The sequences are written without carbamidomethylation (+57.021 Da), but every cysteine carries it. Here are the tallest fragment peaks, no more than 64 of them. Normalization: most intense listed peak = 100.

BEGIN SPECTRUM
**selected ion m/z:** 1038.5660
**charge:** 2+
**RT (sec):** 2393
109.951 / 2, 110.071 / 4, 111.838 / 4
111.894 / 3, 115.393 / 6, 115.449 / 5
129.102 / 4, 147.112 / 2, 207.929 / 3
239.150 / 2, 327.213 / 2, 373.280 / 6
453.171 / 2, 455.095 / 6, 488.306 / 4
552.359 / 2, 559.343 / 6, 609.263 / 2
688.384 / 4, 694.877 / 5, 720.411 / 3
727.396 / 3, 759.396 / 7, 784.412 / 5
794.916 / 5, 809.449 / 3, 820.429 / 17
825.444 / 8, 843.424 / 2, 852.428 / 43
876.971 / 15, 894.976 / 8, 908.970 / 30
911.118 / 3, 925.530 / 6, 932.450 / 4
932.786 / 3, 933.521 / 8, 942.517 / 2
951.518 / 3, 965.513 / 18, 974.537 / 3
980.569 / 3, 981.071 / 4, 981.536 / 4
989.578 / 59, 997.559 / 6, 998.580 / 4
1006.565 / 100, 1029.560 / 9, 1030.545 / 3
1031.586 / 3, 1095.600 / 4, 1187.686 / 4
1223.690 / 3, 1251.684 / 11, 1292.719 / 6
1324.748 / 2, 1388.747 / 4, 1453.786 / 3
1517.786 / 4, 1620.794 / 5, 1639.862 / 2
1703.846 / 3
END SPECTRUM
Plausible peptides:
* VRAPM[+15.9949]VNPTLGVHEADLLK (confidence 99%)
Molecular formula: C91H154N26O27S; Monoisotopic mass: 2075.1197 Da; Share of listed intensity explained: 62%; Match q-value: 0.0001; Protein's organism: Homo sapiens; Precursor neutral mass: 2075.117 Da; Stretches of unproven order: V1-A3, P4-N7, P8-L10, G11-V12
Assigned peaks:
imm(H) 110.071
y1-H2O 129.102
y1 147.112
b2-NH3 239.150
b3 327.213
y3 373.280
int(HEAD) 453.171
y4 488.306
y5 559.343
y6 688.384
b13(2+) 694.877
b7-CH4SO 720.411
b14(2+) 759.396
b7 784.412
b15(2+) 794.916
y7 825.444
b16-H2O(2+) 843.424
b16(2+) 852.428
b17(2+) 908.970
b18(2+) 965.513
y9 981.536
prec-CH4SO(2+) 1006.565
prec-H2O(2+) 1029.560
b10 1095.600
b12-CH4SO 1187.686
a12 1223.690
b12 1251.684
y12 1292.719
b13-CH4SO 1324.748
b13 1388.747
b14-CH4SO 1453.786
b14 1517.786
b16 1703.846

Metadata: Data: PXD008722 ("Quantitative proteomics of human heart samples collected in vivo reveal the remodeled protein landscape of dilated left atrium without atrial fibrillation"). Species: Homo sapiens. Sample details: material: right atrium biopsy; clinical group: mitral valve regurgitation; fraction: 9. The protein sample was treated with trypsin for digestion. Acquisition: HCD on Q Exactive.